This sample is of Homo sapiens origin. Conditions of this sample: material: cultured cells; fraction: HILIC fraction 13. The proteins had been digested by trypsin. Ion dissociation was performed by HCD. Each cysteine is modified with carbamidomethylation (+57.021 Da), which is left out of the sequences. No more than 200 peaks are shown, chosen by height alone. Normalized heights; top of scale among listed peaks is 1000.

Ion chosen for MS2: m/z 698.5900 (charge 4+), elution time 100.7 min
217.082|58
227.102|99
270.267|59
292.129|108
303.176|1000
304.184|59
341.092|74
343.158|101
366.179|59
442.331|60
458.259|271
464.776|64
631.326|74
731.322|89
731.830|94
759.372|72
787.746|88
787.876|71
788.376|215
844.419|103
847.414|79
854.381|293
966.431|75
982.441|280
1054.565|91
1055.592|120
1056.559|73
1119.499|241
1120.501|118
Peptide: SEKIPEYQQ[Deamidated]LLNDIHQCYLDQR, 35%; SEKIPEYQ[Deamidated]QLLNDIHQCYLDQR, 30%; SEKIPEYQQLLN[Deamidated]DIHQCYLDQR, 15%; SEKIPEYQQLLNDIHQCYLDQR at M+1, 10%
Protein match: Conserved oligomeric Golgi complex subunit 3 (COG3, Q96JB2); Location: 318-339
Fragment matches, assuming the first: 217.082 b(2), 227.102 internal-PE, 292.129 internal-YQ, 303.176 y(2), 343.158 internal-LND, 366.179 internal-DIH, 458.259 b(4), 731.322 y(11)^2, 731.830 y(11)^2 isotope, 787.876 y(12)^2, 844.419 y(13)^2, 847.414 b(7), 854.381 y(6), 982.441 y(7), 1119.499 y(8), 1120.501 y(8) isotope